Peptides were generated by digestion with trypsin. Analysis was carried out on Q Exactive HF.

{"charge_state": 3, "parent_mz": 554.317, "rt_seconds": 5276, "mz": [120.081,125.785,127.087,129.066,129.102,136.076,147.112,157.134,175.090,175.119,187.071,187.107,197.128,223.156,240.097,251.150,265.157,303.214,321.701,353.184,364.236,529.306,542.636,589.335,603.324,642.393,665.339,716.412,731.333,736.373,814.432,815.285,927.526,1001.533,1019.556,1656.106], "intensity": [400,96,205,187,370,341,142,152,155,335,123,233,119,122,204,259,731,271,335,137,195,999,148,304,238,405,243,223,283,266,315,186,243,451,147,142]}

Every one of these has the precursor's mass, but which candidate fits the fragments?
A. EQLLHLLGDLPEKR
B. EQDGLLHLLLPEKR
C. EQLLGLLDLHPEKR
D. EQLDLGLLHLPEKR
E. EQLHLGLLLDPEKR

Answer A: EQLLHLLGDLPEKR. b and y ions matched to peaks: 10 for A, 7 for B, 5 for C, 7 for D and 4 for E.

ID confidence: 99%
Assignments: 529.306 -> y4; 265.157 -> y4(2+); 1001.533 -> b9-H2O; 642.393 -> y5; 175.119 -> y1; 321.701 -> y5(2+); 814.432 -> y7; 589.335 -> y10(2+); 303.214 -> y2; 251.150 -> internal LH; 927.526 -> y8; 603.324 -> b5-H2O; 716.412 -> b6-H2O; 240.097 -> b2-H2O; 364.236 -> internal LLH; 1019.556 -> b9; 353.184 -> b3-H2O; 223.156 -> internal LH-CO